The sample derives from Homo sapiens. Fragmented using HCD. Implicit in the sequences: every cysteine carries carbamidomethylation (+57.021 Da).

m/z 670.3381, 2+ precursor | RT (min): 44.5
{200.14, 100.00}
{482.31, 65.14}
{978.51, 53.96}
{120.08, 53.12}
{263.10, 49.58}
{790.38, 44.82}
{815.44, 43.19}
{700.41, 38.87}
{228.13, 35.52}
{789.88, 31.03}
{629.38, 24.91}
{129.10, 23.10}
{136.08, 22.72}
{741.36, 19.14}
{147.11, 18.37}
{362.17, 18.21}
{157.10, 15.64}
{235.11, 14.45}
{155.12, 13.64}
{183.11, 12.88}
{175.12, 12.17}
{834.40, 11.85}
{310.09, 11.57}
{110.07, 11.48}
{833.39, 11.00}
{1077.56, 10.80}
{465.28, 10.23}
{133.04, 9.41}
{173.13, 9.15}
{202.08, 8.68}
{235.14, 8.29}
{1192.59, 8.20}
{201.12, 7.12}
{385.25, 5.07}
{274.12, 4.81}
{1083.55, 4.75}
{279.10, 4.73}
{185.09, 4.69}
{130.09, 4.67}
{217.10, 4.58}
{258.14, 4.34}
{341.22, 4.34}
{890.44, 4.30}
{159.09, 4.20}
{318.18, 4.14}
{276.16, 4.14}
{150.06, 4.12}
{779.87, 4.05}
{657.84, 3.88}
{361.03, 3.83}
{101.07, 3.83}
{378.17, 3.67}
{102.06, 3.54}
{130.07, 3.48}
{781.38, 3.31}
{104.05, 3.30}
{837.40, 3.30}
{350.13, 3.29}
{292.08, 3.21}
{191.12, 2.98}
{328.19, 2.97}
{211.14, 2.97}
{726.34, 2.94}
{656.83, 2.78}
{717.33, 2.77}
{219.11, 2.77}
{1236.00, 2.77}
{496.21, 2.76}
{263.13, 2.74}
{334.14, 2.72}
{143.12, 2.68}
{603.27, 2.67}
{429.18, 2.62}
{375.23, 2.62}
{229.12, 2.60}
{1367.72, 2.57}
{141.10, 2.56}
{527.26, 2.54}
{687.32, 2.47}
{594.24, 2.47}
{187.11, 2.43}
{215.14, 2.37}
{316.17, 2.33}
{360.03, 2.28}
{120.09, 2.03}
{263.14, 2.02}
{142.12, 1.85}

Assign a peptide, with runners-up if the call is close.
FDVYDAFPPLR, 99%

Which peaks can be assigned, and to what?
| m/z | ion |
|---|---|
| 482.31 | y4 |
| 978.51 | y8 |
| 120.08 | imm F |
| 263.10 | b2 |
| 815.44 | y7 |
| 700.41 | y6 |
| 629.38 | y5 |
| 136.08 | imm Y |
| 362.17 | b3 |
| 235.11 | a2 |
| 175.12 | y1 |
| 465.28 | y4-NH3 |
| 1192.59 | y10 |
| 385.25 | y3 |
| 279.10 | int. YD |
| 378.17 | int. DVY |
| 350.13 | int. YDA |
| 191.12 | int. AF-CO |
| 211.14 | int. PL |
| 219.11 | int. AF |
| 334.14 | int. DAF |
| 316.17 | int. AFP |

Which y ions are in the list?
y1, y3, y4, y5, y6, y7, y8 and y10.